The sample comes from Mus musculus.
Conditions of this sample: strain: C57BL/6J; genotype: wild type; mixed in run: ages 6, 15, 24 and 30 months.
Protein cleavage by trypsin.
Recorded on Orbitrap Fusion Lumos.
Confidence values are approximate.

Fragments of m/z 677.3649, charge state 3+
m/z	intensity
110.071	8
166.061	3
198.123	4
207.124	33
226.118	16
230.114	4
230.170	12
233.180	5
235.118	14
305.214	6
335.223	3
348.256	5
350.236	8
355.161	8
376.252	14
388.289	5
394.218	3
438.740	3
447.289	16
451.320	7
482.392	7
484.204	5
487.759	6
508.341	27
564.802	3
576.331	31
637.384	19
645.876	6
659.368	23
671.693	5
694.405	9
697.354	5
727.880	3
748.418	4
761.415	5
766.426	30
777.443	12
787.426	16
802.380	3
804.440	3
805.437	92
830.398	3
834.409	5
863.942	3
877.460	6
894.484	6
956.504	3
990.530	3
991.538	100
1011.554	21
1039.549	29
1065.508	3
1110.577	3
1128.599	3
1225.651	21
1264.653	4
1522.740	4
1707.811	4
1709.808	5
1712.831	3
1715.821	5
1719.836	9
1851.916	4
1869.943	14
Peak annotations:
110.071 immonium H
198.123 internal QP-CO
207.124 internal PH-CO
226.118 internal QP
230.114 internal TQ
235.118 internal PH
305.214 intact tag
348.256 a1
355.161 internal PQE
376.252 b1
438.740 y5-H2O(2+)
447.289 b2
451.320 y1
484.204 internal PQEE
487.759 y6-NH3(2+)
508.341 y2
564.802 y7(2+)
576.331 b3
637.384 y3
659.368 b4-H2O
671.693 parent-NH3(3+)
697.354 b10(2+)
727.880 y10(2+)
748.418 y4-H2O
766.426 y4
777.443 a5
787.426 b5-H2O
805.437 b5
877.460 y5-NH3
894.484 y5
991.538 y6
1011.554 a7
1039.549 b7
1110.577 y7-H2O
1128.599 y7
1225.651 y8
1264.653 b9
1522.740 b11
What it could be:
- [TMTpro]-AAETQPHPQEEGK[TMTpro] [firm, 99%]
PTMs: a TMTpro tag on the N-terminus and a TMTpro tag on K13 | Monoisotopic mass: 2029.0726 Da | Mass error: +0.2 ppm | Bond coverage: 11 of 12 | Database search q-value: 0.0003 | Protein: Cardiomyopathy-associated protein 5 (Cmya5, Q70KF4) | Residues whose order the peaks leave open: T4-Q5